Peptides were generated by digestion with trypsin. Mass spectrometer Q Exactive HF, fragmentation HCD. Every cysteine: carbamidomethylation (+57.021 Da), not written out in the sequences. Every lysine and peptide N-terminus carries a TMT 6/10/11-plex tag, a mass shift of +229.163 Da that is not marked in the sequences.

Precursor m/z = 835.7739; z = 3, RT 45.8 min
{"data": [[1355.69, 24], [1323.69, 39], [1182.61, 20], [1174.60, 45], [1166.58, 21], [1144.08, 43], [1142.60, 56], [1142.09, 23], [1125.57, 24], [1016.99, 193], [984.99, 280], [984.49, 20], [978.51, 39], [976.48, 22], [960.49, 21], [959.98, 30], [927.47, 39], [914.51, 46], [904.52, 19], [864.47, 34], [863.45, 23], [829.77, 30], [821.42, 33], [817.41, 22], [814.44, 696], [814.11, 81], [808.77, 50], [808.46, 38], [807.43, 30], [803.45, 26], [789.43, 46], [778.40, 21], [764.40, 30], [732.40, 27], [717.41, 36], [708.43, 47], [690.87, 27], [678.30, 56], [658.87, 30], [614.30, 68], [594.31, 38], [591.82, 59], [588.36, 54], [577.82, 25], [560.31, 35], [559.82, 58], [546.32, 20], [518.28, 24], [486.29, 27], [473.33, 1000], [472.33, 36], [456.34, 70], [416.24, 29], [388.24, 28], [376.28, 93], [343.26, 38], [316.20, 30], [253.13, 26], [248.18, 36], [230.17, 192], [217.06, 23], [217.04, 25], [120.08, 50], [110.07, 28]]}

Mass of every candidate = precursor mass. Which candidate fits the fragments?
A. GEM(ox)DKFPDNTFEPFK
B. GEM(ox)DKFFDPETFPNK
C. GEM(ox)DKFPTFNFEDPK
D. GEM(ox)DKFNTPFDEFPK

It's C: GEM(ox)DKFPTFNFEDPK. b and y ions with a match: 8 for A, 9 for B, 16 for C and 12 for D.

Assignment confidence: 0.99
Fragment annotation: imm(F) at 120.08 | tag ion at 230.17 | y1 at 376.28 | a2 at 388.24 | b2 at 416.24 | y2 at 473.33 | b5²⁺ at 518.28 | y3 at 588.36 | b6²⁺ at 591.82 | b4-CH4SO at 614.30 | b4 at 678.30 | b8²⁺ at 690.87 | y4 at 717.41 | b9²⁺ at 764.40 | p-CH4SO³⁺ at 814.44 | b10²⁺ at 821.42 | p-H2O³⁺ at 829.77 | y5 at 864.47 | y11²⁺ at 914.51 | y6-H2O at 960.49 | y6 at 978.51 | b13²⁺ at 1016.99 | y9 at 1323.69